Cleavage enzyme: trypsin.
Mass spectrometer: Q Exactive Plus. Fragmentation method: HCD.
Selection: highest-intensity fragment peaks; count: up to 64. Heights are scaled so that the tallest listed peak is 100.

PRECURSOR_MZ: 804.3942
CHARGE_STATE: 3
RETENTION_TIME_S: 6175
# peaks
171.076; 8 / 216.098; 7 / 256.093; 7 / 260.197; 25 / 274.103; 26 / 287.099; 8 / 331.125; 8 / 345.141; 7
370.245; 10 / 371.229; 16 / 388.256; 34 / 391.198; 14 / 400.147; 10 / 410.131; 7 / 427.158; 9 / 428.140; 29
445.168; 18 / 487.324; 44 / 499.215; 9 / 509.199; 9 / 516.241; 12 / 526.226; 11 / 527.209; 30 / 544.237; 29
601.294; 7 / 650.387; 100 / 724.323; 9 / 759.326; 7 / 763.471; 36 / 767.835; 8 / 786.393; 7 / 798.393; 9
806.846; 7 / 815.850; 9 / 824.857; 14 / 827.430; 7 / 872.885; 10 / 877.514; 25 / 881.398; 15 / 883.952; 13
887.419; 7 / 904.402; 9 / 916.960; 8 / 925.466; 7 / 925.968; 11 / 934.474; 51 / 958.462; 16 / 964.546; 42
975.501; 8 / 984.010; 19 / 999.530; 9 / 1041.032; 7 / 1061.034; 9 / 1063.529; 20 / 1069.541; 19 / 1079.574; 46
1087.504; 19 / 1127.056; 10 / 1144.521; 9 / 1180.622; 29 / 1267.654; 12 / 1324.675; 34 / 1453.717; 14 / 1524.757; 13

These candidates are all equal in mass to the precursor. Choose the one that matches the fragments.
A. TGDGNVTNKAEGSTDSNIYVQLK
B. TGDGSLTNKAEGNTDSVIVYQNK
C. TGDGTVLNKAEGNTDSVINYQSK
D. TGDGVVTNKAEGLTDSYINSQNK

TGDGNVTNKAEGSTDSNIYVQLK, option A.

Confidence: 99%
Fragment ions: int TN = 216.098, b3-H2O = 256.093, y2 = 260.197, b3 = 274.103, int DGN = 287.099, b4 = 331.125, int AEGS = 345.141, y3-H2O = 370.245, y3-NH3 = 371.229, y3 = 388.256, int NIY = 391.198, b5-H2O = 427.158, b5-NH3 = 428.140, b5 = 445.168, y4 = 487.324, a6 = 516.241, b6-H2O = 526.226, b6-NH3 = 527.209, b6 = 544.237, y5 = 650.387, b15++ = 724.323, b8 = 759.326, y6 = 763.471, b16++ = 767.835, p-H2O+++ = 798.393, b17-H2O++ = 815.850, b17++ = 824.857, b18-NH3++ = 872.885, y7 = 877.514, b18++ = 881.398, y16++ = 883.952, b9 = 887.419, y17-H2O++ = 925.466, y17-NH3++ = 925.968, y17++ = 934.474, b10 = 958.462, y8 = 964.546, y18-NH3++ = 975.501, y18++ = 984.010, y19++ = 1041.032, y20-NH3++ = 1061.034, y20++ = 1069.541, y9 = 1079.574, b11 = 1087.504, y21++ = 1127.056, b12 = 1144.521, y10 = 1180.622, y11 = 1267.654, y12 = 1324.675, y13 = 1453.717, y14 = 1524.757